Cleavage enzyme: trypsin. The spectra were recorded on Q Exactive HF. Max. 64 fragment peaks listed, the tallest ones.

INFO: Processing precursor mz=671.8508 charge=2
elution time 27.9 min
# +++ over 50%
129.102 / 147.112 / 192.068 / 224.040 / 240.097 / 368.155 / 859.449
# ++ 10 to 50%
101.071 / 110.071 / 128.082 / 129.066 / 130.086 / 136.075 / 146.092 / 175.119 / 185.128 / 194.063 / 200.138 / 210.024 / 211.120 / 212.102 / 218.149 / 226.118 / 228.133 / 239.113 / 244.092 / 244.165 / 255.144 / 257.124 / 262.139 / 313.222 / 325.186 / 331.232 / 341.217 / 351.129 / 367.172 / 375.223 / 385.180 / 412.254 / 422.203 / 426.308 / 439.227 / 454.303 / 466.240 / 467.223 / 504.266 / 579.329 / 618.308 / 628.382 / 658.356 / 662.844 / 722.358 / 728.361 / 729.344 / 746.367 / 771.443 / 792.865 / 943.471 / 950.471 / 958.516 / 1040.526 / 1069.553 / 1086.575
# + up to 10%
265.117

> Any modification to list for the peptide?
No, none.

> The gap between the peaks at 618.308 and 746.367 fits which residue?
Delta = 128.059; match: glutamine (Q) (residue mass 128.059).

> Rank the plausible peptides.
QQQVLQNELDK - 99%

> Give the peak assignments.
368.16 b3-NH3 | 859.45 y7 | 240.10 b2-NH3 | 147.11 y1 | 129.10 y1-H2O | 662.84 precursor-H2O++ | 341.22 int(QVL) | 101.07 a1 | 618.31 y5 | 262.14 y2 | 228.13 int(QV) | 729.34 y6-NH3 | 958.52 y8 | 746.37 y6 | 257.12 b2 | 467.22 b4-NH3 | 239.11 b2-H2O | 130.09 y1-NH3 | 375.22 y3 | 1086.58 y9 | 466.24 b4-H2O | 367.17 b3-H2O | 1069.55 y9-NH3 | 950.47 b8-H2O | 579.33 b5-H2O | 504.27 y4 | 244.09 int(NE) | 385.18 b3 | 200.14 int(QV-CO) | 728.36 y6-H2O